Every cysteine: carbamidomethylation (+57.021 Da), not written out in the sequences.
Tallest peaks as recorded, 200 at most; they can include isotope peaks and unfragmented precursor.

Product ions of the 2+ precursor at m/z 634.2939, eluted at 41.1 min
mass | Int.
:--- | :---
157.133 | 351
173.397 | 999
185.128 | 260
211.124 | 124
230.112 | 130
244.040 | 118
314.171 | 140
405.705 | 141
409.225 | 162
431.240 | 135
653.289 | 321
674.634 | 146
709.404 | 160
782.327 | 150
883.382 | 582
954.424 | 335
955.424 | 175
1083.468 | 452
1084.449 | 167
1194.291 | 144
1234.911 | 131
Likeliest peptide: ALEATEEDYAR
Conf.: very strong
Chemical formula: C53H82N14O22
Mass error: +0.3 ppm
Backbone bonds with an ion: 6 of 10
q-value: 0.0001
Source protein: Gamma-glutamyl phosphate reductase (proA, A0A0D8FY30)
Organism: Ferrimicrobium acidiphilum
Precursor neutral mass: 1266.573 Da
Order not shown by the fragments: A1-L2, E7-D8, Y9-R11
Annotation: 409.225 (y3), 653.289 (y5), 782.327 (y6), 883.382 (y7), 954.424 (y8), 1083.468 (y9), 185.128 (b2), 314.171 (b3), 157.133 (a2), 955.424 (y8 13C)

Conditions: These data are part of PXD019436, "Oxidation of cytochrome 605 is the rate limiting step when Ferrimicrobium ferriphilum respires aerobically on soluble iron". Sample organism: Ferrimicrobium acidiphilum DSM 19497. Conditions of this sample: run type: fraction series; strain: DSM 19497; material: cells; fraction: basic reverse phase fraction 12. The protein sample was treated with trypsin for digestion. These are HCD spectra acquired on Orbitrap Fusion.